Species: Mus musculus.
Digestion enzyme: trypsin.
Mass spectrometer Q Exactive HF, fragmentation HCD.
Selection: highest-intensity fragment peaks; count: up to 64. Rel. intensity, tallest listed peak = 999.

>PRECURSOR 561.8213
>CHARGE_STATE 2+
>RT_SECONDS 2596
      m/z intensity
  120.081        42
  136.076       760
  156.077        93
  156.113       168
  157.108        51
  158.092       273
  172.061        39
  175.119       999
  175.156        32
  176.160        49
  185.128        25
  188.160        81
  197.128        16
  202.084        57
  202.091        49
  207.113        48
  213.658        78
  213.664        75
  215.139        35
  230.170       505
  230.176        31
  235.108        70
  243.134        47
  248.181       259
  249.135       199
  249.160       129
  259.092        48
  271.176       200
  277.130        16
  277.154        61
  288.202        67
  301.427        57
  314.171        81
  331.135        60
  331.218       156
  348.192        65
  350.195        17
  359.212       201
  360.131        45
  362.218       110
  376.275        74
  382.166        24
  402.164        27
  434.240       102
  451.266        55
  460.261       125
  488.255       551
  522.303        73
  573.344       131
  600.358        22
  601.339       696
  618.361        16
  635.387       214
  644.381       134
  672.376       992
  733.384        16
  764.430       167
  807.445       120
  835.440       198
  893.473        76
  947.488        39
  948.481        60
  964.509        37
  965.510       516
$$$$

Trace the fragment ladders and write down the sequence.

Neutral mass 1121.628 Da (precursor m/z 561.8213, 2+).

y series from the C-terminal end, starting value H2O + H+ (19.018):
y1 175.119: +156.101 = R
y2 288.202: +113.083 = L/I
y3 451.266: +163.064 = Y
y4 522.303: +71.037 = A
y5 635.387: +113.084 = L/I
y6 764.430: +129.043 = E
Intact peptide (MH+) less the final y ion: 358.21 = E with the terminal +229.16

The b series goes from the N-terminus, and its starting value is a proton (1.007):
b1 359.212: +358.205 = E with the terminal +229.16
b2 488.255: +129.043 = E
b3 601.339: +113.084 = L/I
b4 672.376: +71.037 = A
b5 835.440: +163.064 = Y
Between the last b ion and the whole peptide (MH+ - H2O): 269.18 = a mass that would fit L/I + R

The matching sequence is [TMT6plex]-EELAYLR, which has a calculated mass of 1121.628 Da. The ladders do not distinguish L from I.

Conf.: secure, 99%
Matched peaks: 136.076 is Imm-Y; 157.108 is y1-H2O; 158.092 is y1-NH3; 175.119 is y1; 185.128 is internal-LA; 207.113 is internal-AY-CO; 215.139 is internal-EL-CO; 230.170 is whole tag; 235.108 is internal-AY; 243.134 is internal-EL; 249.160 is internal-YL-CO; 271.176 is y2-NH3; 277.154 is internal-YL; 288.202 is y2; 314.171 is internal-ELA; 331.218 is a1; 348.192 is internal-LAY; 359.212 is b1; 434.240 is y3-NH3; 451.266 is y3; 460.261 is a2; 488.255 is b2; 522.303 is y4; 573.344 is a3; 601.339 is b3; 618.361 is y5-NH3; 635.387 is y5; 644.381 is a4; 672.376 is b4; 764.430 is y6; 807.445 is a5; 835.440 is b5